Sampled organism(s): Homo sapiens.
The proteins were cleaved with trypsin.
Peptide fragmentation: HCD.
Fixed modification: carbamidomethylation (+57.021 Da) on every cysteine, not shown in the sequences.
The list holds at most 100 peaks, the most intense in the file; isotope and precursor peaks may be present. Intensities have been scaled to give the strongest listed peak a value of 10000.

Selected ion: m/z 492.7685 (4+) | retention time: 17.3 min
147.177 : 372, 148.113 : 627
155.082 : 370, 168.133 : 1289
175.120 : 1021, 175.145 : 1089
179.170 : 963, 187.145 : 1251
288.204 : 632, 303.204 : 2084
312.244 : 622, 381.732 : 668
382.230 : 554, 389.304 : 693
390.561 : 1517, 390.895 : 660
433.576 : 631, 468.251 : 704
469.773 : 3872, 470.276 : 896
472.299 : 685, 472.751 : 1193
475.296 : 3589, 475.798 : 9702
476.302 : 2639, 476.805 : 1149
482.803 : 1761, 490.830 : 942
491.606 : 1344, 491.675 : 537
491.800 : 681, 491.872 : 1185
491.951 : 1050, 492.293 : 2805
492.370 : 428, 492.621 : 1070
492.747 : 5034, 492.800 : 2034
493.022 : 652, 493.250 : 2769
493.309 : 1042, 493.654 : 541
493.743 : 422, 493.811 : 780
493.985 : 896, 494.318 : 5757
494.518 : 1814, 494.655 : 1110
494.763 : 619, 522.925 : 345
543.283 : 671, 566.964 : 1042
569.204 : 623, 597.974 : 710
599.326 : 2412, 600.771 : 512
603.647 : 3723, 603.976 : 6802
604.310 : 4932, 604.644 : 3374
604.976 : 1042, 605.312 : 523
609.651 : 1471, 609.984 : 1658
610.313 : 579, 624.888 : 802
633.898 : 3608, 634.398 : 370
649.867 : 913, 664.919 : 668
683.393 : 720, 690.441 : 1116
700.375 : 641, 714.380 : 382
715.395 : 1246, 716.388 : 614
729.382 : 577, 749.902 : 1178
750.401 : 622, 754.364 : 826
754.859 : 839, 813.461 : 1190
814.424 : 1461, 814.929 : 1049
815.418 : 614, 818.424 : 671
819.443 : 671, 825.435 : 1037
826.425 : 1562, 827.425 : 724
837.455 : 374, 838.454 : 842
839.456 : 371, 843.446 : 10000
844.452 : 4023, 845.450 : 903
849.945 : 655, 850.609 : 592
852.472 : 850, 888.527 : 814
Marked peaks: 175.120 y1, 390.561 y10+++, 390.895 y10+++ isotope, 469.773 y8-H2O++, 470.276 y8-H2O++ isotope, 543.283 y14+++, 566.964 y15+++, 749.902 y13++, 750.401 y13++ isotope, 814.424 y14++, 814.929 y14++ isotope, 849.945 y15++
Candidate: [Carbamyl]-LLAEEEARGLRAELAQR (0.80)